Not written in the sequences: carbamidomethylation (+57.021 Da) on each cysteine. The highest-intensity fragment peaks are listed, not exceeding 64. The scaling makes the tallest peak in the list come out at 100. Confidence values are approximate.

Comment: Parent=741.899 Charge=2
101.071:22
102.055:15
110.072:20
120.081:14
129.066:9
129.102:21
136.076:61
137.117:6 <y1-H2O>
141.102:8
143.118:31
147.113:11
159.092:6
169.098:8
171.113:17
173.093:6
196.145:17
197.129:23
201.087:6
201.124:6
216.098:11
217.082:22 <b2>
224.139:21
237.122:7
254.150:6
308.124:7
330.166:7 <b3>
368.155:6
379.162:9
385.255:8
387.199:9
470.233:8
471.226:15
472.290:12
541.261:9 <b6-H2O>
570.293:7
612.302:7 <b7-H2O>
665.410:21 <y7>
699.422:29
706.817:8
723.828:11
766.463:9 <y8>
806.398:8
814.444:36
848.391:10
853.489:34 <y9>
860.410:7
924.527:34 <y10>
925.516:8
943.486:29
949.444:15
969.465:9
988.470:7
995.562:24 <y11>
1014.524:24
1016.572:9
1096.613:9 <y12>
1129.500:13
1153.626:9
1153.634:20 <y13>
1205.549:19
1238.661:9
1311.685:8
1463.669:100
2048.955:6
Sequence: TDLGTAASTPAAALSK[+8.0142]
Match probability: 0.99
Formula: C56[13C]6H107N15[15N]2O24; Explained intensity: 20%; Observed mass: 1481.783 Da; Stretches of unproven order: T1-D2, P10-K16

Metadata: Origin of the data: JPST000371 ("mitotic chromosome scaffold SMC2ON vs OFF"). The sample was taken from Gallus gallus. The study compares the protein composition of mitotic chromosome scaffolds from chicken cells with the condensin subunit SMC2 switched on or off. It uses SILAC labelling so that both conditions are mixed and quantified within the same runs. Mitotic chromosome scaffolds isolated from SILAC-labelled cells with SMC2 on or off, mixed, digested and analysed by LC-MS/MS with HCD on an LTQ Orbitrap Velos. Experimental condition: material: mitotic chromosome scaffold; silac mix: SMC2 on versus SMC2 off. Protease for the digest: trypsin. Instrument = LTQ Orbitrap Velos.